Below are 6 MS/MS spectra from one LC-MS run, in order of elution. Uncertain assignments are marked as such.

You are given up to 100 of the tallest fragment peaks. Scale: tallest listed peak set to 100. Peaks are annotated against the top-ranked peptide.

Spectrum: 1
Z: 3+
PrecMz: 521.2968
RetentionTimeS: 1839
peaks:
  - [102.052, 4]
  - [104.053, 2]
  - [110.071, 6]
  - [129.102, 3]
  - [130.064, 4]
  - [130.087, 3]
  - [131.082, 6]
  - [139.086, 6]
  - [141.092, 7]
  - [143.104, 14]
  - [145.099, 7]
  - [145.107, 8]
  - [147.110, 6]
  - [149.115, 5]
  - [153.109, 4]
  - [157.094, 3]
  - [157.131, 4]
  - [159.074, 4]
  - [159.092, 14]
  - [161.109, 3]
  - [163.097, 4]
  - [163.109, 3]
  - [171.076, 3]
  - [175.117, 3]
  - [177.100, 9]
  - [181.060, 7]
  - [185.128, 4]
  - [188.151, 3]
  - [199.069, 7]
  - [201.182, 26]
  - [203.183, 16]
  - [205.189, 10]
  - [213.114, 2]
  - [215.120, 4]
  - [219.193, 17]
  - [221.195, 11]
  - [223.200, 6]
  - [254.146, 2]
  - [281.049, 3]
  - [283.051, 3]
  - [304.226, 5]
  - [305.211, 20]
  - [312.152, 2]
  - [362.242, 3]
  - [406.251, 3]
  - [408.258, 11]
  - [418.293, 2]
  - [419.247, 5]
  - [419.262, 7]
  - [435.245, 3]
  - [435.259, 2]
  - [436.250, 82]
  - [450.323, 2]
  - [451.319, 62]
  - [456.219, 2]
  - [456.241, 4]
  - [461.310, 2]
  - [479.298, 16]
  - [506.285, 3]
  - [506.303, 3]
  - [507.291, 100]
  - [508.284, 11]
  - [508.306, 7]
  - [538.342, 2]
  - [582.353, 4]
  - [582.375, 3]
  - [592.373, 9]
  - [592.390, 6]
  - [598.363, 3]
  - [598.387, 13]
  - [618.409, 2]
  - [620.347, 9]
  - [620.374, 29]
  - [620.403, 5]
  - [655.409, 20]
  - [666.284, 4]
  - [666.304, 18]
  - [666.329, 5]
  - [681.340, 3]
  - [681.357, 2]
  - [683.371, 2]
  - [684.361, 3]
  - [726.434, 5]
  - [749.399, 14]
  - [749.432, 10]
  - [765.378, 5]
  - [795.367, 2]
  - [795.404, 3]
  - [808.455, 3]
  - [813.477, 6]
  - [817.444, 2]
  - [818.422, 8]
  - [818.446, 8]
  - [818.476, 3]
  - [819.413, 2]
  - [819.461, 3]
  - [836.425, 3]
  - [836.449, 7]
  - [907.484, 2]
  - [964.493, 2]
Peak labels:
| m/z | ion |
|---|---|
| 451.319 | y1 +K(itraq8) |
| 598.387 | y2 +F |
| 655.409 | y3 +G |
| 813.477 | y5 +SA |
| 436.250 | b1 +(itraq8)-M |
| 507.291 | b2 +A |
| 620.374 | b3 +I |
| 836.449 | b5 +ES |
| 907.484 | b6 +A |
| 818.446 | b5-H2O |
| 408.258 | a1 |
| 479.298 | a2 |
| 592.373 | a3 |
| 808.455 | a5 |
| 185.128 | internal AI |
| 104.053 | immonium M |
| 305.211 | tag ion |
Proposed sequence: (itraq8)-MAIESAGFK(itraq8) (confidence 99%)
Explained intensity: 47%
Bond coverage: 8 of 8
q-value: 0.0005
Protein match: Calpain-1 catalytic subunit (IARS1, A0ABI7ZY33)

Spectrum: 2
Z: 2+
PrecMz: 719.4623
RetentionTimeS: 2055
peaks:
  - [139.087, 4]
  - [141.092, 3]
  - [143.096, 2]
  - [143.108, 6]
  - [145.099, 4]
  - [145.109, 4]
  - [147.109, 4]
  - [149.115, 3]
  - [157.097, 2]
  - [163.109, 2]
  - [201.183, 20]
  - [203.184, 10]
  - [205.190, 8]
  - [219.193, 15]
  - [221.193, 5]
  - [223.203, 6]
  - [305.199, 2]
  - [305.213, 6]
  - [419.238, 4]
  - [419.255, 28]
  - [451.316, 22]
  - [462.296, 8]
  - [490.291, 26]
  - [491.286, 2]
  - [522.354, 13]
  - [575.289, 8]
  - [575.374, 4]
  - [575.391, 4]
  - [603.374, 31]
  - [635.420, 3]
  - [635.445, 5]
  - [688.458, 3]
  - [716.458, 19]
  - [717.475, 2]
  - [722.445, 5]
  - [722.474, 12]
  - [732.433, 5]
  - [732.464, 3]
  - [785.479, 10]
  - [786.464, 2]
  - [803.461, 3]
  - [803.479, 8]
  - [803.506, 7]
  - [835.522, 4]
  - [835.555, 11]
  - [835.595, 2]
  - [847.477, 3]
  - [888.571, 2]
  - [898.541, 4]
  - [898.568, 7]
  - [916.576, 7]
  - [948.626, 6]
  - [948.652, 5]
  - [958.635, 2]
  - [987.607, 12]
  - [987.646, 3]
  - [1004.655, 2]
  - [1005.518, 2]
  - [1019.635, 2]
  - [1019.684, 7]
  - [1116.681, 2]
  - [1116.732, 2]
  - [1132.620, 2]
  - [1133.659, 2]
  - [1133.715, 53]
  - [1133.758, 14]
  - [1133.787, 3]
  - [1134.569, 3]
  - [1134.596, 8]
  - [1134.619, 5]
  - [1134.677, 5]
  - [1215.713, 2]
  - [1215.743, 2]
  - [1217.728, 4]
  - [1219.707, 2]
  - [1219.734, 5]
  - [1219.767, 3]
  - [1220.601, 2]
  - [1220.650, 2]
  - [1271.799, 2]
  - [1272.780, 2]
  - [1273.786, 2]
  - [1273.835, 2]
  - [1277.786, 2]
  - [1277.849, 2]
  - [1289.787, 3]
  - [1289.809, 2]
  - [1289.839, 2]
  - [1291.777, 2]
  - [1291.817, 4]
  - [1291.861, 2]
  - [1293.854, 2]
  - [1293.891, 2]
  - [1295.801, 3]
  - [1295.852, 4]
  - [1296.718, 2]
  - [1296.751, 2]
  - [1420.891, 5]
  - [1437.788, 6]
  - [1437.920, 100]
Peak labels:
| m/z | ion |
|---|---|
| 451.316 | y1 +K(itraq8) |
| 522.354 | y2 +A |
| 635.445 | y3 +L |
| 722.474 | y4 +S |
| 835.555 | y5 +L |
| 948.652 | y6 +L |
| 1019.684 | y7 +A |
| 419.255 | b1 +(itraq8)-N |
| 490.291 | b2 +A |
| 603.374 | b3 +L |
| 716.458 | b4 +L |
| 803.506 | b5 +S |
| 916.576 | b6 +L |
| 987.607 | b7 +A |
| 785.479 | b5-H2O |
| 786.464 | b5-NH3 |
| 898.568 | b6-H2O |
| 462.296 | a2 |
| 575.374 | a3 |
| 1437.920 | precursor |
| 305.213 | tag ion |
Proposed sequence: (itraq8)-NALLSLAK(itraq8) (confidence 99%)
Explained intensity: 49%
Bond coverage: 7 of 7
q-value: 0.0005

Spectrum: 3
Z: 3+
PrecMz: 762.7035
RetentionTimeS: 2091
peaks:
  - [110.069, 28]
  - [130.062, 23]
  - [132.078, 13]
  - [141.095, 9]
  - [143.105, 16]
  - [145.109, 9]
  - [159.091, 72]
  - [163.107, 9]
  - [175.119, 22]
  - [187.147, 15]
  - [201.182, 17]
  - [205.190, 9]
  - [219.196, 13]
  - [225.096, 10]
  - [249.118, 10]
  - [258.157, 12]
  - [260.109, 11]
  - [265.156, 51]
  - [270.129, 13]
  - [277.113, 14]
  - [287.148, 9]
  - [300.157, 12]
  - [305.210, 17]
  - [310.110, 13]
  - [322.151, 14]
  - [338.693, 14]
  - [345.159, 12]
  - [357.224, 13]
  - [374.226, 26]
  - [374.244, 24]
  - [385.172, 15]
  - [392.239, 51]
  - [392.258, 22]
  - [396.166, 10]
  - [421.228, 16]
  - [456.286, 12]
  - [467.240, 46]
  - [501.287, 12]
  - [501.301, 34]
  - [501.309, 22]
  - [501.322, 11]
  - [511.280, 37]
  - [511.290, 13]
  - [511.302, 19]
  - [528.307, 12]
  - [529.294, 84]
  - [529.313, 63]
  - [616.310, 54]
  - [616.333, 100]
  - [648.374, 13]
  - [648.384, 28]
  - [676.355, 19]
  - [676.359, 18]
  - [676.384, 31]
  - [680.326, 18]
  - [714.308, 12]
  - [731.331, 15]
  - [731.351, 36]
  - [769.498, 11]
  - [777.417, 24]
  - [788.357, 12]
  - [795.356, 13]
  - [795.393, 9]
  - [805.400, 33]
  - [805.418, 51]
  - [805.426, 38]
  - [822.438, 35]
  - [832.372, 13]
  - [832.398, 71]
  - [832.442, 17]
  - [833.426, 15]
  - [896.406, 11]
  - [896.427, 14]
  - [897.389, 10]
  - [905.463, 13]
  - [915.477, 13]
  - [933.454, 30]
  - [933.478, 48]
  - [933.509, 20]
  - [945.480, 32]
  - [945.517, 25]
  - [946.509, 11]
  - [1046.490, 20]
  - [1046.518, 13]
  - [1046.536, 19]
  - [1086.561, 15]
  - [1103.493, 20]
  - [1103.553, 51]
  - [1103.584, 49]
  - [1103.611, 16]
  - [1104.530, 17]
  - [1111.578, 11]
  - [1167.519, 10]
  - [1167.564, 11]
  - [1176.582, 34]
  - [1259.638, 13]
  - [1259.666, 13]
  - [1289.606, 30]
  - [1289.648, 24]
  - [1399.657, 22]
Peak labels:
| m/z | ion |
|---|---|
| 175.119 | y1 +R |
| 322.151 | y2 +M(ox) |
| 421.228 | y3 +V |
| 680.326 | y5 +C(cam)V |
| 795.356 | y6 +D |
| 896.406 | y7 +T |
| 1167.564 | y10 +GTL |
| 392.239 | b1 +(itraq8)-S |
| 529.294 | b2 +H |
| 265.156 | b2^2 |
| 676.384 | b3 +F |
| 338.693 | b3^2 |
| 805.418 | b4 +E |
| 933.478 | b5 +Q |
| 467.240 | b5^2 |
| 1176.582 | b7 +WG |
| 933.454 | b13^2 |
| 258.157 | y2-CH4SO |
| 357.224 | y3-CH4SO |
| 731.351 | y6-CH4SO |
| 832.398 | y7-CH4SO |
| 1046.536 | y9-CH4SO |
| 1103.553 | y10-CH4SO |
| 1289.648 | y11-CH4SO |
| 511.290 | b2-H2O |
| 915.477 | b5-H2O |
| 1259.638 | b8-H2O |
| 795.393 | b11-NH3^2 |
| 501.309 | a2 |
| 648.374 | a3 |
| 345.159 | internal WGT |
| 110.069 | immonium H |
| 159.091 | immonium W |
Proposed sequence: (itraq8)-SHFEQWGTLTDC(cam)VVM(ox)R (confidence 50%); (itraq8)-SHFEQWGTITDC(cam)VVM(ox)R (confidence 50%)
Mass alone cannot separate the I and L versions.

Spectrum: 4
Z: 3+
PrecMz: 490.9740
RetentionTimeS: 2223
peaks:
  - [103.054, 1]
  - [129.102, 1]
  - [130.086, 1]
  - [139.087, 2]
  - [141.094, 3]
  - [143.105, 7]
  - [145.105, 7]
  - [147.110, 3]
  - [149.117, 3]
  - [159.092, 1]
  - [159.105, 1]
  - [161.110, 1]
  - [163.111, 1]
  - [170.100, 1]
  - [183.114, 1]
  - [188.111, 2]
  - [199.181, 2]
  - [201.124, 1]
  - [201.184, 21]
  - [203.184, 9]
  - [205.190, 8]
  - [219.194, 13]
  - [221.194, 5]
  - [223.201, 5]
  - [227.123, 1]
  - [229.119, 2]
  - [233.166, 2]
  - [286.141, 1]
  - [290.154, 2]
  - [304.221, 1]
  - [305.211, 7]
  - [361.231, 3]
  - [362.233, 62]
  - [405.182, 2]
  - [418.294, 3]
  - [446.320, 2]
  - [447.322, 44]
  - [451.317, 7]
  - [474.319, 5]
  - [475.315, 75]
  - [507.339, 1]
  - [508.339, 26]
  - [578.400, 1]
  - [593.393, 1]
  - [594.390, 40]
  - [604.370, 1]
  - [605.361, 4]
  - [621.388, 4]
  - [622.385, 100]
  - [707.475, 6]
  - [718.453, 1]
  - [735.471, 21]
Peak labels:
| m/z | ion |
|---|---|
| 451.317 | y1 +K(itraq8) |
| 508.339 | y2 +G |
| 362.233 | b1 +(itraq8)-G |
| 475.315 | b2 +L |
| 622.385 | b3 +F |
| 735.471 | b4 +I |
| 605.361 | y3-H2O |
| 604.370 | b3-H2O |
| 447.322 | a2 |
| 594.390 | a3 |
| 707.475 | a4 |
| 201.124 | internal ID-CO |
| 229.119 | internal ID |
| 286.141 | internal IDG |
| 305.211 | tag ion |
Proposed sequence: (itraq8)-GLFIIDGK(itraq8) (confidence 99%)
Explained intensity: 75%
Bond coverage: 6 of 7
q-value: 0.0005
Protein match: Peroxiredoxin-2 (PRDX2, A0ABI8ARQ5)

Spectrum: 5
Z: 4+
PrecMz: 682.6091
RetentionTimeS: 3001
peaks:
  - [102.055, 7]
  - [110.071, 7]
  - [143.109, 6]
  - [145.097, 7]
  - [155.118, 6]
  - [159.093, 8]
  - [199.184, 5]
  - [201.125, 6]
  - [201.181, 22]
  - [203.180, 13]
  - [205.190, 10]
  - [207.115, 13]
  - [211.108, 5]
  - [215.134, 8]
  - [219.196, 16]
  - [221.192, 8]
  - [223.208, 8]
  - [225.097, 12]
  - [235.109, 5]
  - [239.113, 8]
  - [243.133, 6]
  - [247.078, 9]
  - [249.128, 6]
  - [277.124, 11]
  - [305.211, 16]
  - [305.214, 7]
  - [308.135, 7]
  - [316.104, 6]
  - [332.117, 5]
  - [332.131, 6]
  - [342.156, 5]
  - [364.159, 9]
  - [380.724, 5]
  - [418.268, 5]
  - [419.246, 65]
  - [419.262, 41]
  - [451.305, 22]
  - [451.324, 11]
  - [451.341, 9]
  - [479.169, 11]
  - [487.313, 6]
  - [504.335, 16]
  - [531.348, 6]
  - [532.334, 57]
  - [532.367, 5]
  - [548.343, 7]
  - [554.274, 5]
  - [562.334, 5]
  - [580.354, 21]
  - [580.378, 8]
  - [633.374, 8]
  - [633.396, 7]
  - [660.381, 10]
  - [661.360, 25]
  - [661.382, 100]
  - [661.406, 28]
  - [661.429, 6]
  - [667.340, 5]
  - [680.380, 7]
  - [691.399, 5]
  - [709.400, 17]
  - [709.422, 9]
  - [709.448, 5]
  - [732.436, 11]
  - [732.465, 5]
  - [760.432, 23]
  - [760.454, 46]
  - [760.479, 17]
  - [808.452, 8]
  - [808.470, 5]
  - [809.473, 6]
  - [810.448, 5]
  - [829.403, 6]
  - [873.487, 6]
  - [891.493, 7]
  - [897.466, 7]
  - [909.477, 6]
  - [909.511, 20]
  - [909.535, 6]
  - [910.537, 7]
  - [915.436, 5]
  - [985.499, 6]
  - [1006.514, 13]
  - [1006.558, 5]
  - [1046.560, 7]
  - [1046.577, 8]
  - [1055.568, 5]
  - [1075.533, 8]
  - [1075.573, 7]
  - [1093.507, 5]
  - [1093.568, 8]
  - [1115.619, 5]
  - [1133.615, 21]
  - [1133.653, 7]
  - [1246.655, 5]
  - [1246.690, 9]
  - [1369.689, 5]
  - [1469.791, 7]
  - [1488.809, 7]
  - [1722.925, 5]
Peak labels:
| m/z | ion |
|---|---|
| 451.324 | y1 +K(itraq8) |
| 580.354 | y2 +E |
| 709.400 | y3 +E |
| 808.470 | y4 +V |
| 909.511 | y5 +T |
| 1046.577 | y6 +H |
| 1133.615 | y7 +S |
| 1246.690 | y8 +L |
| 680.380 | y9^2 +L |
| 1488.809 | y10 +E |
| 1722.925 | y12 +SF |
| 419.262 | b1 +(itraq8)-N |
| 532.334 | b2 +I |
| 661.382 | b3 +E |
| 760.454 | b4 +V |
| 891.493 | b5 +M |
| 691.399 | y3-H2O |
| 1115.619 | y7-H2O |
| 873.487 | b5-H2O |
| 1075.533 | b7-NH3 |
| 504.335 | a2 |
| 633.396 | a3 |
| 102.055 | immonium E |
| 110.071 | immonium H |
| 305.211 | tag ion |
Proposed sequence: (itraq8)-NIEVMNSFELLSHTVEEK(itraq8) (confidence 99%)
Explained intensity: 40%
Bond coverage: 16 of 17
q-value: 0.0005
Protein match: COP9 signalosome complex subunit 6 (COPS6, A0ABI7W8N2)

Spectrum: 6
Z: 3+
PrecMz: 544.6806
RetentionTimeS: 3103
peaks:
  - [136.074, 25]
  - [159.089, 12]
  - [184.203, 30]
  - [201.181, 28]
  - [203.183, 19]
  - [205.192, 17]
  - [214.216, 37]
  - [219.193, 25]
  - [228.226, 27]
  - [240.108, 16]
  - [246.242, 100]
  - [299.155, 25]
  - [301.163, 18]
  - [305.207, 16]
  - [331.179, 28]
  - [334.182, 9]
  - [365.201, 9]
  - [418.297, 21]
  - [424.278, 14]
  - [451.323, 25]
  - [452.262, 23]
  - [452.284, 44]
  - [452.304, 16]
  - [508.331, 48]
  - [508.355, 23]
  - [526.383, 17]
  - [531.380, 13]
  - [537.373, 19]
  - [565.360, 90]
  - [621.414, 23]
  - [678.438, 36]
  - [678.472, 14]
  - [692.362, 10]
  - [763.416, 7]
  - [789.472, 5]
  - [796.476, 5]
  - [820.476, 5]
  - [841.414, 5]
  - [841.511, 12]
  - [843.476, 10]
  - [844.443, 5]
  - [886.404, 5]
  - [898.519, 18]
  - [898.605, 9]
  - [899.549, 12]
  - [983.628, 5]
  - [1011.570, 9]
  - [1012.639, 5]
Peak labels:
| m/z | ion |
|---|---|
| 451.323 | y1 +K(itraq8) |
| 508.331 | y2 +G |
| 621.414 | y3 +L |
| 452.284 | b1 +(itraq8)-F |
| 565.360 | b2 +L |
| 678.438 | b3 +L |
| 841.511 | b4 +Y |
| 898.519 | b5 +G |
| 424.278 | a1 |
| 537.373 | a2 |
| 136.074 | immonium Y |
| 305.207 | tag ion |
Proposed sequence: (itraq8)-FLLYGLLGK(itraq8) (confidence 99%)
Explained intensity: 37%
Bond coverage: 8 of 8
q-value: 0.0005
Protein match: Tenascin XB (TNXB, A0ABI7YZP1)

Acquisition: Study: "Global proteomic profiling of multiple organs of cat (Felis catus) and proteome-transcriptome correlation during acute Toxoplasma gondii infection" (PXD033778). Sample species: Felis catus. Sample conditions: time: 7 days post-infection. Enzyme: trypsin. Instrument = TripleTOF 5600.